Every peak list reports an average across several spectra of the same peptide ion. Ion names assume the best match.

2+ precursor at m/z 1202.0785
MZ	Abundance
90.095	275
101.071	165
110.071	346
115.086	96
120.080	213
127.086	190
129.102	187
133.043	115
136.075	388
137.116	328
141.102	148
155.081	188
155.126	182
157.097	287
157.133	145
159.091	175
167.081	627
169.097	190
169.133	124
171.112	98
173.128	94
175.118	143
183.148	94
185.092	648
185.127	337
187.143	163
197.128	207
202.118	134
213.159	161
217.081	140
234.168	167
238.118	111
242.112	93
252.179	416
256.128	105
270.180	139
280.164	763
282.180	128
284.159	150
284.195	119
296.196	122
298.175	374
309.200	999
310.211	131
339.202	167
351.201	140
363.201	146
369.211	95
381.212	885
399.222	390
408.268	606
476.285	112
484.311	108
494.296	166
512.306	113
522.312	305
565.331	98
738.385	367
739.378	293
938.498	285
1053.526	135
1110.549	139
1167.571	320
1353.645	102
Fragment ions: {"b2": 185.127, "b3": 282.180, "b4": 369.211, "y3-H2O": 284.159, "b4-H2O": 351.201, "b6-H2O": 565.331, "a2": 157.133, "immonium C(cam)": 133.043, "immonium W": 159.091}
Plausible peptides:
1) LAPSLTLGC[Carbamidomethyl]GSWGGNSISEN[Deamidated]VGPK[Deamidated] - very weak, 35%
2) LAPSLTLGC[Carbamidomethyl]GSWGGN[Deamidated]SISENVGPK[Deamidated] - very weak, 25%
These differ only in where the modification sits.

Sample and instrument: The origin of the sample is Escherichia coli. The peptide ions were fragmented by HCD.